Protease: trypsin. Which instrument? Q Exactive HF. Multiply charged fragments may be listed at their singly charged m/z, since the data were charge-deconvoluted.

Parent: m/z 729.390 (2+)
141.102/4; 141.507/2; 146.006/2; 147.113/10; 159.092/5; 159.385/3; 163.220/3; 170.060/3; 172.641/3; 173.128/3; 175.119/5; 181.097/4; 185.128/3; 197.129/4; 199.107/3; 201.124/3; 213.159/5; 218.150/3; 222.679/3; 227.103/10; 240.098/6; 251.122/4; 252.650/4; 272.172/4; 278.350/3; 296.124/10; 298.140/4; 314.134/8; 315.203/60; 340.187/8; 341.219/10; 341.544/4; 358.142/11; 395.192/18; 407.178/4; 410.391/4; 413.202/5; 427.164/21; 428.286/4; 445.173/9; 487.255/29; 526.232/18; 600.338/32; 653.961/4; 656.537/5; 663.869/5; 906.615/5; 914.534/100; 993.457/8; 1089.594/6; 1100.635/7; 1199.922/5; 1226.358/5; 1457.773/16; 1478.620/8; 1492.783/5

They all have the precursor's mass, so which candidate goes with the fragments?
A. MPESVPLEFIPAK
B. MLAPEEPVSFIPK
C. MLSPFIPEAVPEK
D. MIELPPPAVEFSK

Candidate A, MPESVPLEFIPAK. The counts of b and y ions that match are 9 for A, 2 for B, 2 for C and 3 for D.

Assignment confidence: 99%
Assigned peaks:
y1	147.11
y2	218.15
y3	315.20
y4	428.29
y8	914.53
y10	1100.64
y12(2+)	663.87
b3	358.14
b4	445.17
y2-17	201.12
b4-18	427.16
b5-18	526.23
precursor	1457.77
internal VP	197.13
internal PE-28	199.11
internal PE	227.10
internal PES-18	296.12
internal PES	314.13
internal PLE	340.19
internal PESV	413.20
internal PLEF	487.26
internal PLEFI	600.34